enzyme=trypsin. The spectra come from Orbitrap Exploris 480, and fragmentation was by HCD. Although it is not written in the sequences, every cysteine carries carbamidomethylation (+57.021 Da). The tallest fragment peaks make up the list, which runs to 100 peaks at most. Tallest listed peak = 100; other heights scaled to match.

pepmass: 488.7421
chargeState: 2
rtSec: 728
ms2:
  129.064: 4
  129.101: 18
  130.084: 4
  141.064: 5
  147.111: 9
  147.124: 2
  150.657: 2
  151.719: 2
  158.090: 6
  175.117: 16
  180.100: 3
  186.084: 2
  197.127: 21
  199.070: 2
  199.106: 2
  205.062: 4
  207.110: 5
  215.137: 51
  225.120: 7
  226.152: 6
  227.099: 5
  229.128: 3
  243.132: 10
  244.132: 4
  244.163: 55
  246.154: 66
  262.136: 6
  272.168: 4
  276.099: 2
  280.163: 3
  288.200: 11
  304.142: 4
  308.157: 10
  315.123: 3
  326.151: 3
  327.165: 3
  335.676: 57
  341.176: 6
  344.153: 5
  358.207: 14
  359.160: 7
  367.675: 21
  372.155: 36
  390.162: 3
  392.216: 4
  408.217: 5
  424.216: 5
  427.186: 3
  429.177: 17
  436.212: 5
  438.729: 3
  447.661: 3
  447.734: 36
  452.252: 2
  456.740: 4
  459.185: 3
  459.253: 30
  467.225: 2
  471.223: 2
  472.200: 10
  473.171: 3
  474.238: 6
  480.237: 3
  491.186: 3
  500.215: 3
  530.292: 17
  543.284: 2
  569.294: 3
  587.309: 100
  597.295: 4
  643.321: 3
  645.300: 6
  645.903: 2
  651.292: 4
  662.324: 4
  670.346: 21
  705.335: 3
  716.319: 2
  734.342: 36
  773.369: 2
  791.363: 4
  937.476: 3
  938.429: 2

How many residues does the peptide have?
9 residues long.

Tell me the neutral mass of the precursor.
975.470 Da [(m/z − 1.00728) × 2].

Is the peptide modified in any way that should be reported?
Yes, the peptide is modified: oxidation on M3.

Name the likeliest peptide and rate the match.
ELM[Oxidation]GATNPK
Match probability: 99%

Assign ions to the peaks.
129.064 internal GA, 129.101 y1-H2O, 130.084 y1-NH3, 147.111 y1, 205.062 internal M[Oxidation]G, 215.137 a2, 225.120 b2-H2O, 226.152 y2-H2O, 243.132 b2, 244.163 y2, 276.099 internal M[Oxidation]GA, 335.676 y7-CH4SO^2, 341.176 y3-NH3, 344.153 internal GATN, 358.207 y3, 359.160 y7-NH3^2, 367.675 y7^2, 372.155 b3-H2O, 390.162 b3, 392.216 y8-CH4SO^2, 424.216 y8^2, 429.177 b4-H2O, 456.740 prec-CH4SO^2, 459.253 y4, 500.215 b5-H2O, 530.292 y5, 569.294 y6-H2O, 587.309 y6, 670.346 y7-CH4SO, 716.319 y7-H2O, 734.342 y7

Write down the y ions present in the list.
y1, y2, y3, y4, y5, y6, y7 and y8.